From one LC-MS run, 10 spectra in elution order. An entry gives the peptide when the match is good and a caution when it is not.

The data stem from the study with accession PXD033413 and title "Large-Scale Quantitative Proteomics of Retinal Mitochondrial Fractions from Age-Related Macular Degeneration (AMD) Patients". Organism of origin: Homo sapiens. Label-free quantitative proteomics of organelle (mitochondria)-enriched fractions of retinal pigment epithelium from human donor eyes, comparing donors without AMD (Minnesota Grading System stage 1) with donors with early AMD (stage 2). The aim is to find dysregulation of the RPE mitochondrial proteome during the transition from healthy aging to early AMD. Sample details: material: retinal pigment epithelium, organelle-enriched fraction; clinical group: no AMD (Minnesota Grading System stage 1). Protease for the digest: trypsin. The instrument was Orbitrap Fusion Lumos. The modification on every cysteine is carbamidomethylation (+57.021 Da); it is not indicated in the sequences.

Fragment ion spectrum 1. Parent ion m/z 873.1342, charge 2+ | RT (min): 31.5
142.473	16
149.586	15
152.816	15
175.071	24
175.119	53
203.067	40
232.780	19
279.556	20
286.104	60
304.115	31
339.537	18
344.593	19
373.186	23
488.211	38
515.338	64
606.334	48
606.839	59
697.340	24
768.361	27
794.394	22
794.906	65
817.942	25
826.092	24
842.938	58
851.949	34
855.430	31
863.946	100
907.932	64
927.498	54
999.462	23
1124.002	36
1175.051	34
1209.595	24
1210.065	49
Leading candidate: unknown

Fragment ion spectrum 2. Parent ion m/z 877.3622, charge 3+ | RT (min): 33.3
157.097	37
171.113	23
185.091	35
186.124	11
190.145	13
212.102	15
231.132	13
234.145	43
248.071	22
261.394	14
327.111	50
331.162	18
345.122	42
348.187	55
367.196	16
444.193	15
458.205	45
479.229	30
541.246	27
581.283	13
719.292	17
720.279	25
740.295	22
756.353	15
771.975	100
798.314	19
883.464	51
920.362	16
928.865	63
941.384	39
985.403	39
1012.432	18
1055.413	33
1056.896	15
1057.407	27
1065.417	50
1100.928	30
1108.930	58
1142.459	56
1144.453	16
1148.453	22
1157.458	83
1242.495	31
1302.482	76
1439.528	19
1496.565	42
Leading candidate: not identified

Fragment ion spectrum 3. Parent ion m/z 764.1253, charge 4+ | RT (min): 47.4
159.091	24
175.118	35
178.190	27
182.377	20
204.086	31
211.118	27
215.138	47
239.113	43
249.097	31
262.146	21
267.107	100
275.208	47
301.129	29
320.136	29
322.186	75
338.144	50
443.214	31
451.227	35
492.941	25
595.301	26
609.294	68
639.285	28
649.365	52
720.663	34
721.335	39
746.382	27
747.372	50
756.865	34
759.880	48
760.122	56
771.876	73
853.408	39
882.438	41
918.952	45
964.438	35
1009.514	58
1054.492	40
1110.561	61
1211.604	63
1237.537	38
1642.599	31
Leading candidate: no confident match

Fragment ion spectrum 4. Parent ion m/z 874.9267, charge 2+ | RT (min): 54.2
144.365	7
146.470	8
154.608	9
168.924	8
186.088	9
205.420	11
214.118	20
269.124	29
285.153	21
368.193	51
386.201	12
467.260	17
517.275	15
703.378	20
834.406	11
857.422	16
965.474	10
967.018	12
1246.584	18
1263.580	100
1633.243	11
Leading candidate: no confident match

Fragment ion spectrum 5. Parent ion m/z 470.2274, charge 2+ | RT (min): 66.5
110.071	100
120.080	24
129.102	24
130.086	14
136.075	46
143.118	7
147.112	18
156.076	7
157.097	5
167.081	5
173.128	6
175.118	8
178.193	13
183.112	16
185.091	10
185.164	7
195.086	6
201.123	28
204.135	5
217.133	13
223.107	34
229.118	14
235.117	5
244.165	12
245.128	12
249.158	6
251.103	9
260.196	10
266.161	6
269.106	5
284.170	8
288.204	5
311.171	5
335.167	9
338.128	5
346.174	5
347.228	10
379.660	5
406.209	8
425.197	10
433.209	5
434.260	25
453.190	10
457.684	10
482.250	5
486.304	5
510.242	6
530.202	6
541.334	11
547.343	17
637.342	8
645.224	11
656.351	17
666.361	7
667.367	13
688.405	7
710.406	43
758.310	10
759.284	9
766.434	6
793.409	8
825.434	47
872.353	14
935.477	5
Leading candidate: unassigned
Some peaks fit a peptide that may have been co-isolated: LDYLSSLK, charge 2, m/z 469.76; its peaks: y1 147.112, b2 229.118, y2 260.196, y3 347.228, y4 434.260, y5 547.343, y6 710.406, y7 825.434

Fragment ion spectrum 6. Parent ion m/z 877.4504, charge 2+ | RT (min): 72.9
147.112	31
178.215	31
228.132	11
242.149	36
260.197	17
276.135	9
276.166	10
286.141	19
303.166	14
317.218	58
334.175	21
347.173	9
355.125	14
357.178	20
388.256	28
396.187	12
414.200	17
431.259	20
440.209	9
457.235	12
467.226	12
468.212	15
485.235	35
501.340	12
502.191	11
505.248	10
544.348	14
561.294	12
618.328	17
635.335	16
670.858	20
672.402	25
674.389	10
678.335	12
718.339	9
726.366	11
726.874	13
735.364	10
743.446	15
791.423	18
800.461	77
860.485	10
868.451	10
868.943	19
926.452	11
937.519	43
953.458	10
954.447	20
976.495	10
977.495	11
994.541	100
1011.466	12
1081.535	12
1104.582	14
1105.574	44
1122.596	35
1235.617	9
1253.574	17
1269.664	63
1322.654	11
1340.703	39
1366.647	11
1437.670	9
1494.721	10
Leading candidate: not identified

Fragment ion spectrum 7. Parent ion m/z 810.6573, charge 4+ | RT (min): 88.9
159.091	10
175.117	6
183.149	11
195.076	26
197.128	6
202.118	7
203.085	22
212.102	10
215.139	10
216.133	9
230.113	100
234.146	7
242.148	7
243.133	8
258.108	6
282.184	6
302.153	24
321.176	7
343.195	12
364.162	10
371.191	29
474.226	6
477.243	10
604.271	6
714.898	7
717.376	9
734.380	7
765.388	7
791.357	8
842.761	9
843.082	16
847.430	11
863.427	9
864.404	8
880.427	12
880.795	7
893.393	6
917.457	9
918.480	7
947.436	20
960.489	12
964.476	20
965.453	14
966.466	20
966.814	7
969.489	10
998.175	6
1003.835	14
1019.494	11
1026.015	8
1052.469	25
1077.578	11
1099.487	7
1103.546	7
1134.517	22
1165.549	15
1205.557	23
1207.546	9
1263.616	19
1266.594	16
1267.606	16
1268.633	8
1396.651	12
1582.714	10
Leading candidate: no confident match

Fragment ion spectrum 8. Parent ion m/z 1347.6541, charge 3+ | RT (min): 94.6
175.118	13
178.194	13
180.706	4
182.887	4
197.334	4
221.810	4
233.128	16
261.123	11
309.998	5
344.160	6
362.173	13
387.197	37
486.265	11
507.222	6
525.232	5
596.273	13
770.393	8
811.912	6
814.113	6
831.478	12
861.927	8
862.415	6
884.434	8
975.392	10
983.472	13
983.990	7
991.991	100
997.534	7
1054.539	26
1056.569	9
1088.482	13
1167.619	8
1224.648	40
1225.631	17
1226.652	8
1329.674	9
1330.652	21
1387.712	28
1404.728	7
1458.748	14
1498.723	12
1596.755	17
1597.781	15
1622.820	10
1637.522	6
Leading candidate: unidentified

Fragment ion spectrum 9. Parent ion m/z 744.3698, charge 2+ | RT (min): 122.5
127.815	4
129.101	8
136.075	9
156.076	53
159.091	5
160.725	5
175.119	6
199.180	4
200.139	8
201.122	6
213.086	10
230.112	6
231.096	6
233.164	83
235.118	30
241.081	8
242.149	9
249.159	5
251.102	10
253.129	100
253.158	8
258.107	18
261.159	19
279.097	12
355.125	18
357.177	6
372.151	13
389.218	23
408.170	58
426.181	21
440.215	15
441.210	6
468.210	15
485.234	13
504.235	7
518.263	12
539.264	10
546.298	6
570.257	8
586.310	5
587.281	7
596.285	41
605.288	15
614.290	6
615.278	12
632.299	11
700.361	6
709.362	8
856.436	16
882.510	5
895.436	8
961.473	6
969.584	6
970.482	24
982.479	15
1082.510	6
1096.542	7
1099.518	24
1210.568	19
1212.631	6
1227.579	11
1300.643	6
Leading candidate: unassigned

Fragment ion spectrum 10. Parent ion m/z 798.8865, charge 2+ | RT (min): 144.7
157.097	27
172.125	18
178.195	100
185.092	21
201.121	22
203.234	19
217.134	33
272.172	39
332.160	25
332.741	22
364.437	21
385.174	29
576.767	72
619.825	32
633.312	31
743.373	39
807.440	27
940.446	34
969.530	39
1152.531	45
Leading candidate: no reliable match